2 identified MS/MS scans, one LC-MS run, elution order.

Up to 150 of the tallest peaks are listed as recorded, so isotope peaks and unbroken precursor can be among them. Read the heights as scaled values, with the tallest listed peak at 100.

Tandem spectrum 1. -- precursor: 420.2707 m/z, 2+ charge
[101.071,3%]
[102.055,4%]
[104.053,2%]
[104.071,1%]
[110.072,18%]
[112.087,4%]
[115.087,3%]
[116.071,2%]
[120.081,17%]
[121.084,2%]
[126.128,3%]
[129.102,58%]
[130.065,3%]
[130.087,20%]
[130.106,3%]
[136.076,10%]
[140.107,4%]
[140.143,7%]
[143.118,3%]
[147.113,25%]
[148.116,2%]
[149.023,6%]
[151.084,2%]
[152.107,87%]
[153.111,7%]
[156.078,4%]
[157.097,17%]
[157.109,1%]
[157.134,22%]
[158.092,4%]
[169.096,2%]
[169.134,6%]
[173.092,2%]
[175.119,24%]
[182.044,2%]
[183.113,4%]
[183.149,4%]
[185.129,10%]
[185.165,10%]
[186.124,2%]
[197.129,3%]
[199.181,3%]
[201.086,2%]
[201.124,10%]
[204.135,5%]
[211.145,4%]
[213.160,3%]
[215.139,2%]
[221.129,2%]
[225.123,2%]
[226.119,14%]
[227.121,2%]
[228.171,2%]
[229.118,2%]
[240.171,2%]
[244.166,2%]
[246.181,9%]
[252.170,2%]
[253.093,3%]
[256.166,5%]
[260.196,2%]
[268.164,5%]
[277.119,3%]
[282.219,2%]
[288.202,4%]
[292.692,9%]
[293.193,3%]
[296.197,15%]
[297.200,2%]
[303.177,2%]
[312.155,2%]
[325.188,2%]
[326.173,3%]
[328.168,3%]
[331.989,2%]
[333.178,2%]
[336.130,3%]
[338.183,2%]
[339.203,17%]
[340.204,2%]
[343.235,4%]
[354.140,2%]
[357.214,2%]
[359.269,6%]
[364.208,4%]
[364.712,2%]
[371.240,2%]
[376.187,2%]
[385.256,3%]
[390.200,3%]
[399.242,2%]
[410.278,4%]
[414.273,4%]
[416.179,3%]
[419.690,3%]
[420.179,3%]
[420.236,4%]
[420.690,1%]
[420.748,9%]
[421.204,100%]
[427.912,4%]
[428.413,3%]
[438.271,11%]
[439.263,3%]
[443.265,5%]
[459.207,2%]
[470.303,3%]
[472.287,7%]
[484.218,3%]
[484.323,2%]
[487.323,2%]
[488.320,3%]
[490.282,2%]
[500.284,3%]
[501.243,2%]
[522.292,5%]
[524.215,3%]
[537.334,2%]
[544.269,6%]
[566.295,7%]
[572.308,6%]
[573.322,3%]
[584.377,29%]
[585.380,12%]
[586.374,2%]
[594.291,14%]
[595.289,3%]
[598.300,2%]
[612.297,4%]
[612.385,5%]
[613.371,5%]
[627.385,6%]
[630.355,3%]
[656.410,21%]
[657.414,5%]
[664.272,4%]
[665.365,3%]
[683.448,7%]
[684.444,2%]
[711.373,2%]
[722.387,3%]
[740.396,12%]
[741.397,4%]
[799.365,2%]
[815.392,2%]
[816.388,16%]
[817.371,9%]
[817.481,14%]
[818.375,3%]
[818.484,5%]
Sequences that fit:
* GVVPQLVK, 90%
Elemental formula: C39H70N10O10; Calculated monoisotopic mass: 838.5276 Da; Protein's organism: Escherichia coli; Residues whose order the peaks leave open: G1-V2
Fragment annotation:
* 147.113 = y1
* 246.181 = y2
* 359.269 = y3
* 487.323 = y4
* 244.166 = y4++
* 584.377 = y5
* 292.692 = y5++
* 683.448 = y6
* 157.097 = b2
* 256.166 = b3
* 130.087 = y1-NH3
* 470.303 = y4-NH3
* 129.102 = a2
* 228.171 = a3
* 296.197 = int VVP
* 325.188 = int VPQ
* 339.203 = int PQL
* 438.271 = int VPQL
* 101.071 = Imm-Q
* 130.106 = a2 iso1
* 148.116 = y1 iso1
* 293.193 = y5++ iso1
* 297.200 = int VVP iso1
* 340.204 = int PQL iso1
* 585.380 = y5 iso1

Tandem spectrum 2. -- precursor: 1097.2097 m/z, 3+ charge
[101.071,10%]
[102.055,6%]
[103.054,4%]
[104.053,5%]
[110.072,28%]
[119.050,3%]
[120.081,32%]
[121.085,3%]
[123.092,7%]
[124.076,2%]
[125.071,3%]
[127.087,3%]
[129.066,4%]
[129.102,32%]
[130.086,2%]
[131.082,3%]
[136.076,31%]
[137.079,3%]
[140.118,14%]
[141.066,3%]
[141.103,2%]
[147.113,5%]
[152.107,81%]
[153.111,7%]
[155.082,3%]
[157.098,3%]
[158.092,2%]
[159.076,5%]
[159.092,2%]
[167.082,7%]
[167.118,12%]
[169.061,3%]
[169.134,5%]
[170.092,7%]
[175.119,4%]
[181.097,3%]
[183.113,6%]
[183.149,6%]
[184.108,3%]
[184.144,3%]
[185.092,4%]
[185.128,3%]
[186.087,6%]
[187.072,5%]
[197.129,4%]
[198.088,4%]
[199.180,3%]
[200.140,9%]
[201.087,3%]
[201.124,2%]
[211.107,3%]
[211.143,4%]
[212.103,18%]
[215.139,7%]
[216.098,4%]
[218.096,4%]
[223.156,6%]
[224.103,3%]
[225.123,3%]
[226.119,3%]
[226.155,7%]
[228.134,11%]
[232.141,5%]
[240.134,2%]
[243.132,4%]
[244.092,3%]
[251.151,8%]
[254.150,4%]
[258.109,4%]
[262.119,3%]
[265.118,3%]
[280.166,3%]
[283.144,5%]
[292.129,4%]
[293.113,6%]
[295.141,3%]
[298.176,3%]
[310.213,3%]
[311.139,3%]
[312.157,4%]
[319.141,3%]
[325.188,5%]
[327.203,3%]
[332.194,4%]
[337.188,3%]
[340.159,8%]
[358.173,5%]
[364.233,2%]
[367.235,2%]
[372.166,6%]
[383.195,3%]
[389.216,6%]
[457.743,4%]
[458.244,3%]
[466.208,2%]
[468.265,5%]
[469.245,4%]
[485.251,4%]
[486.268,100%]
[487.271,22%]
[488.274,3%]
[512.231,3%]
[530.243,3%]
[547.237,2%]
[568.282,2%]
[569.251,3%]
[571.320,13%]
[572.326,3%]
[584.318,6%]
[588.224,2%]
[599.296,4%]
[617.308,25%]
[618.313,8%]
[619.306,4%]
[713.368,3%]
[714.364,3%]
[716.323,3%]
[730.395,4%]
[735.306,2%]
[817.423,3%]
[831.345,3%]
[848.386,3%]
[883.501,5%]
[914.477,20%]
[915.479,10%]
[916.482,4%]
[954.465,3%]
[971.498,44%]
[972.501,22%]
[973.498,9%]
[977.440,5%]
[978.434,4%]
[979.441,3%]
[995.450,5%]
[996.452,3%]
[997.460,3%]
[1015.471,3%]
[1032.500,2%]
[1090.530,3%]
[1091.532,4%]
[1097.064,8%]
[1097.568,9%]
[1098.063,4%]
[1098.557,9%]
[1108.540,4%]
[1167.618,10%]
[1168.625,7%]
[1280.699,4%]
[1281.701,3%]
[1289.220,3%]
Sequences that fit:
* ELSAEGFNFIGTGVSGGEEGALK(+68.03)GPSIMPGGQK, 90%
Elemental formula: C144H225N37O49S; Calculated monoisotopic mass: 3288.5973 Da; Protein's organism: Escherichia coli; Residues whose order the peaks leave open: E1-L2, S3-E5, G6-N8, G11-A21, G31-Q32
Fragment annotation:
* 147.113 = y1
* 332.194 = y3
* 389.216 = y4
* 486.268 = y5
* 617.308 = y6
* 730.395 = y7
* 817.423 = y8
* 914.477 = y9
* 457.743 = y9++
* 971.498 = y10
* 1167.618 = y11
* 584.318 = y11++
* 1280.699 = y12
* 1091.532 = y23++
* 243.132 = b2
* 530.243 = b5
* 848.386 = b8
* 995.450 = b9
* 1108.540 = b10
* 129.102 = y1-H2O
* 130.086 = y1-NH3
* 469.245 = y5-NH3
* 713.368 = y7-NH3
* 954.465 = y10-NH3
* 225.123 = b2-H2O
* 312.157 = b3-H2O
* 383.195 = b4-H2O
* 512.231 = b5-H2O
* 569.251 = b6-H2O
* 716.323 = b7-H2O
* 831.345 = b8-NH3
* 977.440 = b9-H2O
* 1090.530 = b10-H2O
* 102.055 = a1
* 215.139 = a2
* 198.088 = int GTG-H2O
* 212.103 = int PGG
* 216.098 = int GTG
* 244.092 = int GGE
* 258.109 = int AEG
* 280.166 = int PSI-H2O
* 298.176 = int PSI
* 319.141 = int GFN
* 340.159 = int PGGQ
* 367.235 = int LK(+68.03)G
* 466.208 = int GFNF
* 101.071 = Imm-Q
* 104.053 = Imm-M
* 120.081 = Imm-F
* 121.085 = Imm-F iso1
* 458.244 = y9++ iso1
* 487.271 = y5 iso1
* 488.274 = y5 iso2
* 618.313 = y6 iso1
* 915.479 = y9 iso1
* 916.482 = y9 iso2
* 972.501 = y10 iso1
* 973.498 = y10 iso2
* 996.452 = b9 iso1
* 997.460 = b9 iso2
* 1168.625 = y11 iso1
* 1281.701 = y12 iso1

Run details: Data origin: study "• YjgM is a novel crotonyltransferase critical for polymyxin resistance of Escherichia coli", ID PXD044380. Sample organism: Escherichia coli. Sample conditions: material: whole-cell protein; genotype: wild type; extract: crotonyl-lysine peptide enrichment. The sample was digested using trypsin. The mass spectrometer used was Q Exactive, with HCD as the fragmentation method.